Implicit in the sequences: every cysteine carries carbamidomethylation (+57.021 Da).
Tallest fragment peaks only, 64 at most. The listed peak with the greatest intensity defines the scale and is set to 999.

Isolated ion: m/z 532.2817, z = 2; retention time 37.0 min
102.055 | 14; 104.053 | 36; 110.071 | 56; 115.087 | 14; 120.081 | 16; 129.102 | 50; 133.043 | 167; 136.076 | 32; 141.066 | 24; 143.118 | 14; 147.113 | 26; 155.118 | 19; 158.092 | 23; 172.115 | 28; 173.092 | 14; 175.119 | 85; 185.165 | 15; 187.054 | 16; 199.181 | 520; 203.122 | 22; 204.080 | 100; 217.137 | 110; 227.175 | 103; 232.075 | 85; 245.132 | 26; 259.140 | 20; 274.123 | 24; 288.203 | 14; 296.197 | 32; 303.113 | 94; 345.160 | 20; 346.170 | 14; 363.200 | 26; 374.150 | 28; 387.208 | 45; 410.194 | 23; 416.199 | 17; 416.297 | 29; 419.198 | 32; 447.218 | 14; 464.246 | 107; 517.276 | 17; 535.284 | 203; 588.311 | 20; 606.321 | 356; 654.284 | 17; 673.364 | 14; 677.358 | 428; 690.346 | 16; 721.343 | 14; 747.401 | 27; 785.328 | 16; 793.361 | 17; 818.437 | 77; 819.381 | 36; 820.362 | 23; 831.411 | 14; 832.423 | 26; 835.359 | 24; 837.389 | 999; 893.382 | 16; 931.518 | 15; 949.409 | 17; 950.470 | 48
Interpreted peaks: 175.12 y1+, 363.20 y3+, 464.25 y4+, 535.28 y5+, 606.32 y6+, 677.36 y7+, 837.39 y8+, 419.20 y8++, 950.47 y9+, 227.18 b2+, 387.21 b3+, 158.09 y1-NH3+, 259.14 y2-NH3+, 346.17 y3-NH3+, 447.22 y4-NH3+, 517.28 y5-H2O+, 588.31 y6-H2O+, 819.38 y8-H2O+, 820.36 y8-NH3+, 410.19 y8-H2O++, 199.18 a2+, 173.09 internal-AT, 204.08 internal-CA-CO, 232.08 internal-CA, 274.12 internal-IC, 303.11 internal-CAA, 345.16 internal-ICA, 374.15 internal-CAAA, 416.20 internal-ICAA, 133.04 imm. C(cam)
Best hit: LICAAATSTR (confidence 98%)
Modified residues: only the fixed ones
Calculated monoisotopic mass: 1062.5492 Da
Explained intensity: 80%
Backbone bonds with an ion: 8 of 9
Residues the ladder does not order: S8-T9

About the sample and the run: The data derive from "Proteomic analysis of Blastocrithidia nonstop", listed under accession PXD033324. Recorded for this sample: organism: Blastocrithidia nonstop; strain: p57; material: cells; extract: tryptic peptides (FASP). The sample was digested using trypsin. Precursors were fragmented using HCD; instrument: LTQ Orbitrap Elite.